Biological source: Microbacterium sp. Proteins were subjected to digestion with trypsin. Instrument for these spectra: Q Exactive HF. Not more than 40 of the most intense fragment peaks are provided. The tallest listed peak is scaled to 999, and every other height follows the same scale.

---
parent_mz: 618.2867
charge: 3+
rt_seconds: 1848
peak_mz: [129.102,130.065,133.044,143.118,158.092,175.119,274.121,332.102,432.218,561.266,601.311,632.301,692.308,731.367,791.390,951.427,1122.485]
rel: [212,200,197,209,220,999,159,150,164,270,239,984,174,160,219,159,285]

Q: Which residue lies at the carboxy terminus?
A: R = arginine.

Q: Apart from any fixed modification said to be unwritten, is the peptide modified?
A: Yes. Modification entry: carbamidomethylation on C4 and carbamidomethylation on C7.

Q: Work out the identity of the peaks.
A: y1 = 175.119, y3 = 432.218, y4 = 561.266, y5 = 632.301, y6 = 731.367, b5 = 692.308, b6 = 791.390, b7 = 951.427, b9 = 1122.485, y1-NH3 = 158.092, int(C(+57.02)GN) = 332.102, imm(C(cam)) = 133.044

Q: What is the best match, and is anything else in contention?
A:
  VRFC(+57.02)EVC(+57.02)GNVAEQER (prob. 99%)

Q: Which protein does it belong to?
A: Recombination mediator RecR (recR, A0ACD4B3I4, Microbacterium maritypicum), residues 53 to 67.